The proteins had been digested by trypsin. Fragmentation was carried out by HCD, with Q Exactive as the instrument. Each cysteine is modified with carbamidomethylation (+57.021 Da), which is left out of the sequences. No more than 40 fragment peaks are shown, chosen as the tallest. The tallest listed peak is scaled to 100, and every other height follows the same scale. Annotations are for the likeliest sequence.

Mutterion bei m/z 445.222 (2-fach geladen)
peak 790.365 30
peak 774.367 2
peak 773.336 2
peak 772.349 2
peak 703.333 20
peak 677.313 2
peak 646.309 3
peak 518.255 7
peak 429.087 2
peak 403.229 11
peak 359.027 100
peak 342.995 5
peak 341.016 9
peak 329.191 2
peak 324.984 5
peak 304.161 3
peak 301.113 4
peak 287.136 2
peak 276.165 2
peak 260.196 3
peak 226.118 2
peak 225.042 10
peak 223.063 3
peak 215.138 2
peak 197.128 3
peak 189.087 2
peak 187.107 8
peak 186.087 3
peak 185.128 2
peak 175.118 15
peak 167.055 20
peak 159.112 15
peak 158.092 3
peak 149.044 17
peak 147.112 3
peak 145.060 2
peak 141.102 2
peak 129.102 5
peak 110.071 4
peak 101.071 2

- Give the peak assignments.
  - 175.12: y1 +R
- 304.16: y2 +E
- 403.23: y3 +V
- 518.26: y4 +D
- 646.31: y5 +Q
- 703.33: y6 +G
- 790.37: y7 +S
- 187.11: b2 +VS
- 158.09: y1-NH3
- 287.14: y2-NH3
- 772.35: y7-H2O
- 773.34: y7-NH3
- 226.12: b3-H2O
- 159.11: a2
- 301.11: internal-GQD
- 101.07: imm. Q

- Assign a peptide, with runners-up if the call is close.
  VSGQDVER
Match confidence: 99%
Also possible: none close

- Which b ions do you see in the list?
  b2.

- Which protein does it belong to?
  2-oxoglutarate dehydrogenase, mitochondrial (DASC09_060480, A0AAV5QVJ2, Saccharomycopsis crataegensis), residues 662 to 669.